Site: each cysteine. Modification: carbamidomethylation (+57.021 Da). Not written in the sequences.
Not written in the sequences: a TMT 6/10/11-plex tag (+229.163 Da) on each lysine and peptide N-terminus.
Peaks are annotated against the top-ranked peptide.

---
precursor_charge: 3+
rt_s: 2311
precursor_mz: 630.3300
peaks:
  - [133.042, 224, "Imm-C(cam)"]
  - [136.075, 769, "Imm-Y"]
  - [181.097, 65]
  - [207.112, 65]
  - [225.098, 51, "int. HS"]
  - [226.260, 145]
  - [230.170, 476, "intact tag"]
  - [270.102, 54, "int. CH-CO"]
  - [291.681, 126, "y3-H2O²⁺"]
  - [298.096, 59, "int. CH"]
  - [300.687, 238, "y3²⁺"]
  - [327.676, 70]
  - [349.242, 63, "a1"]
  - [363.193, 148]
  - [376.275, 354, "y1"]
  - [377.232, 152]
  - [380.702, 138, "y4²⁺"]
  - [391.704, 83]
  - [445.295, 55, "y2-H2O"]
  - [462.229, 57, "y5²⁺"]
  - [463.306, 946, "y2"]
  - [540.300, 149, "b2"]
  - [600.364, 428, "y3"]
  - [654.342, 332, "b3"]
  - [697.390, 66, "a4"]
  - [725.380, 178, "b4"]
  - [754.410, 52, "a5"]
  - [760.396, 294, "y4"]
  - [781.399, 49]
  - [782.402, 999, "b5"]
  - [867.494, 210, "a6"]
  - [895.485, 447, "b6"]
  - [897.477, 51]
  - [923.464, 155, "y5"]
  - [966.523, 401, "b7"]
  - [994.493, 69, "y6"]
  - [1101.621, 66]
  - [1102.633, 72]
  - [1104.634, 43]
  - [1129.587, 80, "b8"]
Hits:
* FYNAGLAYCHSK (confident, 99%)
Mods: only the fixed ones; Formula: C81[13C]8H131N19[15N]2O22S; Precursor error: -1.4 ppm; Explained intensity: 88%; Bond coverage: 10 of 11; Protein: Retinol dehydrogenase 11 (RDH11, Q8TC12); Protein's organism: Homo sapiens; Neutral mass: 1887.968 Da

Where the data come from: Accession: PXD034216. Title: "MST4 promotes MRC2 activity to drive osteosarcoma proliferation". Sampled organism(s): Homo sapiens. Experimental condition: strain: SaOS-2; material: osteosarcoma cells; tmt mix: MST4 overexpression and empty vector control, three replicates each. Protein cleavage by trypsin. Instrument and fragmentation method: Orbitrap Fusion, HCD.